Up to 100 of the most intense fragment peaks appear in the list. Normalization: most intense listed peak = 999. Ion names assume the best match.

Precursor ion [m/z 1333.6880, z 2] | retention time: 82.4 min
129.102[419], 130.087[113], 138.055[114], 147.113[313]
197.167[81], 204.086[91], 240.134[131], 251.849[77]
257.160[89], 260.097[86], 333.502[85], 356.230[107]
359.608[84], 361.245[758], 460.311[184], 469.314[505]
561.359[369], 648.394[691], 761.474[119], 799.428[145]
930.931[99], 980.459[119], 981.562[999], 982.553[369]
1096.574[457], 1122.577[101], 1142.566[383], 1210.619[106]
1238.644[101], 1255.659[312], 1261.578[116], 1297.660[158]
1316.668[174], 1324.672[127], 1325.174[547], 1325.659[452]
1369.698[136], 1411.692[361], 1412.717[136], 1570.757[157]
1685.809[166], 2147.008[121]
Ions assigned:
147.113  y1 +K
361.245  y3 +TI
460.311  y4 +V
561.359  y5 +T
648.394  y6 +S
761.474  y7 +L
981.562  y9 +GY
1096.574  y10 +N(deam)
1210.619  y11 +N
1297.660  y12 +S
1411.692  y13 +N
257.160  b2 +KQ
356.230  b3 +V
469.314  b4 +L
799.428  b7 +SNE
1142.566  b10 +NTQ
1255.659  b11 +L
1369.698  b12 +N
1570.757  b14 +SN
1685.809  b15 +N(deam)
129.102  y1-H2O
130.087  y1-NH3
240.134  b2-NH3
1238.644  b11-NH3
1324.672  prec-H2O(2+)
1325.174  prec-NH3(2+)
Best candidate: KQVLSNENTQLNSNN(deam)GYLSTVTIK [0.99]
Mods: deamidation on N15
Chemical formula: C113H188N32O42
Mass error: +2.1 ppm
Share of listed intensity explained: 78%
Bonds covered: 16 of 23
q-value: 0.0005
Source protein: Complement C3 (C3, Q2UVX4)
Location: 66-89
Organism: Bos taurus
Residues whose order the peaks leave open: K1-Q2, S5-E7, N8-Q10, G16-Y17, T22-I23

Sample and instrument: Species in the dataset: Homo sapiens and Mus musculus. Conditions of this sample: material: exosomes from cell culture supernatant; extract: sequential ultracentrifugation, tryptic digest. The peptides come from proteins digested with trypsin. The technique used to fragment the peptides was HCD.